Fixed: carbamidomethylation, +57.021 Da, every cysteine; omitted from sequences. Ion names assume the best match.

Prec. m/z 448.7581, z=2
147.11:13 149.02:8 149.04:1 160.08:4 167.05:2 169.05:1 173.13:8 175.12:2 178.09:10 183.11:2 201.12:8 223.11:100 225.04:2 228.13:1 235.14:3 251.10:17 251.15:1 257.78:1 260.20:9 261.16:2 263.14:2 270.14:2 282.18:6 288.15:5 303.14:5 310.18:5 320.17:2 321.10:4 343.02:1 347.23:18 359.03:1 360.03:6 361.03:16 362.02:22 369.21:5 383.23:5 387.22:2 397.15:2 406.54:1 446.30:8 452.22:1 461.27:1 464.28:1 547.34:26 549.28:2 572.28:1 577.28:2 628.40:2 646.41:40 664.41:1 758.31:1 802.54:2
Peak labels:
m/z 147.11: y1
m/z 260.20: y2
m/z 347.23: y3
m/z 446.30: y4
m/z 547.34: y5
m/z 646.41: y6
m/z 251.10: b2
m/z 628.40: y6-H2O
m/z 223.11: a2
m/z 173.13: internal VT-CO
m/z 183.11: internal VT-H2O
m/z 201.12: internal VT
m/z 235.14: internal YV-CO
m/z 263.14: internal YV
m/z 270.14: internal TVS-H2O
m/z 288.15: internal TVS
m/z 387.22: internal VTVS
Possible peptides:
  SYVTVSLK [99%]
PTMs: none | Calculated mass: 895.5015 Da | Precursor mass error: +0.2 ppm | Share of listed intensity explained: 67% | Bonds covered: 6 of 7 | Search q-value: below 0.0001 | Order not shown by the fragments: S1-Y2

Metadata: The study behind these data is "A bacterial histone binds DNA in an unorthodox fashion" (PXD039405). Digestion of the proteins employed trypsin. Fragmentation used: HCD.